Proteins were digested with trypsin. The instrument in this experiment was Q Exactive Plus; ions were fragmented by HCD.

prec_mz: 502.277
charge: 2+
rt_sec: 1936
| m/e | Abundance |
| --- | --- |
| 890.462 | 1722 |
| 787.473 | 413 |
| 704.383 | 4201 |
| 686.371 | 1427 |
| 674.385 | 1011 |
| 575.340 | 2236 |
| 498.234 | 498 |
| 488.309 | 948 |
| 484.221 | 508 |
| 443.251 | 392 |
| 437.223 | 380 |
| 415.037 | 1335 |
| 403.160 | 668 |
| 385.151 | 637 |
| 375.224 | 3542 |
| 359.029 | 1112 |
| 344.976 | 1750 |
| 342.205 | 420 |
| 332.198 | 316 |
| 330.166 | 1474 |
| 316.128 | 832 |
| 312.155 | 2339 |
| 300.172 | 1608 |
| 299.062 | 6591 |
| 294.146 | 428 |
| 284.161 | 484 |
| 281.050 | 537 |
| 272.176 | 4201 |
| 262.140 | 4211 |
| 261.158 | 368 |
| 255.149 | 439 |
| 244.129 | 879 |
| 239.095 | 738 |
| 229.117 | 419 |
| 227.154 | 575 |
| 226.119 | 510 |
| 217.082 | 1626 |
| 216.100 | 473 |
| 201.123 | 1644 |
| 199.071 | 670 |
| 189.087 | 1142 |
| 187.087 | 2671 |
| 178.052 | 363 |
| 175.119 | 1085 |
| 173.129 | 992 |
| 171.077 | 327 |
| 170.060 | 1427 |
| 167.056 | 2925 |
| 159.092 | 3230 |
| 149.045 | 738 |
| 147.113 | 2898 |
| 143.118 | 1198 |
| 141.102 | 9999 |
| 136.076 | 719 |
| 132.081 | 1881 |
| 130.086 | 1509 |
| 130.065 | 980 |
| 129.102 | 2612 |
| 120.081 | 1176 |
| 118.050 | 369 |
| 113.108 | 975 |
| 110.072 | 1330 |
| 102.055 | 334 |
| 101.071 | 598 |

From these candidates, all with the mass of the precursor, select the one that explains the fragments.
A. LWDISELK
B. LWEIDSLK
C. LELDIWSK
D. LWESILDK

D, LWESILDK. The number of matched b and y ions is 4 for A, 5 for B, 2 for C and 8 for D.

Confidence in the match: 0.99
Interpreted peaks:
y1	147.11
y2	262.14
y3	375.22
y4	488.31
y5	575.34
y6	704.38
y7	890.46
b2	300.17
y1-H2O	129.10
y1-NH3	130.09
y2-H2O	244.13
y6-H2O	686.37
y7-NH3^2+	437.22
b4-H2O	498.23
a2	272.18
int. ESI-H2O	312.16
int. ESI	330.17
int. ILD	342.21
int. WES-H2O	385.15
int. WES	403.16
int. ESIL	443.25
E immonium	102.06
W immonium	159.09